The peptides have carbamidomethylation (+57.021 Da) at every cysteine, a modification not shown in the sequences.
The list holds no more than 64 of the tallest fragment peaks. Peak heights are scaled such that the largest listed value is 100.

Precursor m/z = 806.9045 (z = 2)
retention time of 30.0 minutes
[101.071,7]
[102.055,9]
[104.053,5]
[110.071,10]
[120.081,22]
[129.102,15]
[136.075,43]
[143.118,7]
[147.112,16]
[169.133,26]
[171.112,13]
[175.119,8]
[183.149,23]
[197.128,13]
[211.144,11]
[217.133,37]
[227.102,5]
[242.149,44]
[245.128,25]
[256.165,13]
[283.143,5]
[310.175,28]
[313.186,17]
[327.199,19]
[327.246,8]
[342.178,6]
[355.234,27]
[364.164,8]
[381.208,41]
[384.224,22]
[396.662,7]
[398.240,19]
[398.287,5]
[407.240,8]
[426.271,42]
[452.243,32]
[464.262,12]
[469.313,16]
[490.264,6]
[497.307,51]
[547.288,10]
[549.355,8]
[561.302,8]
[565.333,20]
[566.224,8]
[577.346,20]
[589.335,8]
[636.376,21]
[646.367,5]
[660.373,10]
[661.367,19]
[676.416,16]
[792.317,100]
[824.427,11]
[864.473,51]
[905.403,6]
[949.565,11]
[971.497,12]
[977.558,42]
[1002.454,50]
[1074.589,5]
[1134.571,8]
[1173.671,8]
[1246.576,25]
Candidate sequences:
1. GIPVPFPIPESDGCK	0.99
Error: -1.4 ppm
Measured neutral mass: 1611.794 Da
Residues whose order the peaks leave open: G1-I2, P3-V4, P5-F6, P9-E10, S11-D12, G13-C14
Matched peaks: {"102.055": "Imm-E", "120.081": "Imm-F", "129.102": "y1-H2O", "143.118": "a2", "147.112": "y1", "171.112": "b2", "342.178": "int. PFP", "364.164": "y3", "396.662": "y7++", "566.224": "y5", "792.317": "y7", "905.403": "y8", "1002.454": "y9", "1246.576": "y11"}

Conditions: Protease used: trypsin. What were the spectra measured on? Orbitrap Exploris 480.